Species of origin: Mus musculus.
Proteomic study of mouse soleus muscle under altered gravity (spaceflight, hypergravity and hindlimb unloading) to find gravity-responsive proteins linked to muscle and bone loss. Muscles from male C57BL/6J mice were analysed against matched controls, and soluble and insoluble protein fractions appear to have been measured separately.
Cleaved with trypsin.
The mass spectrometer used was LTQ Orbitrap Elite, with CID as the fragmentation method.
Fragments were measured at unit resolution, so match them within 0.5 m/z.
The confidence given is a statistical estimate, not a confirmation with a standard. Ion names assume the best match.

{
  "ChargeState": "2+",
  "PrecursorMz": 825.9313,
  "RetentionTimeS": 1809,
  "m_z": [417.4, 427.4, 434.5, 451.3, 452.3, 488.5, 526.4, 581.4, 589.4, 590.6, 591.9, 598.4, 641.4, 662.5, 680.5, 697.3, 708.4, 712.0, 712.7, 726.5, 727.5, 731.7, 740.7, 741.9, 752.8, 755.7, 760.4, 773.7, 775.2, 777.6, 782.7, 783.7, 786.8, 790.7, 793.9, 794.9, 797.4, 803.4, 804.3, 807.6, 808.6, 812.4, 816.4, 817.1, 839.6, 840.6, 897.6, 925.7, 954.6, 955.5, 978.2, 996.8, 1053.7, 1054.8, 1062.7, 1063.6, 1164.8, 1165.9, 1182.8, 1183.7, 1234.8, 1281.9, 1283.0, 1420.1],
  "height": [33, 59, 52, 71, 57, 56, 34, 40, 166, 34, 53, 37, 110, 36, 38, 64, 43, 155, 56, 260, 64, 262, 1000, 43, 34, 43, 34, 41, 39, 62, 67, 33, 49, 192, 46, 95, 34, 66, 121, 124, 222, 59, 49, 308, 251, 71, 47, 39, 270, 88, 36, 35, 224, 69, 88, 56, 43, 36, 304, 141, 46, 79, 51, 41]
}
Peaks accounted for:
740.7,y13^2
817.1,p-H2O^2
1182.8,y10
954.6,y8
731.7,y13-H2O^2
726.5,y6
839.6,y7
1053.7,y9
589.4,y5
1183.7,y10 13C
641.4,y11^2
955.5,y8 13C
1062.7,b10
1281.9,y11
840.6,y7 13C
451.3,b5-H2O
1054.8,y9 13C
727.5,y6 13C
697.3,b7
812.4,b8
488.5,y4
1063.6,b10 13C
1283.0,y11 13C
897.6,a9
1234.8,b12
708.4,y6-H2O
581.4,b6-NH3
925.7,b9
598.4,b6
590.6,y5 13C
417.4,y3
Ranking:
1. GNPTVEVDLHTAK(+57.02)GR (favoured)
Precursor neutral mass: 1649.848 Da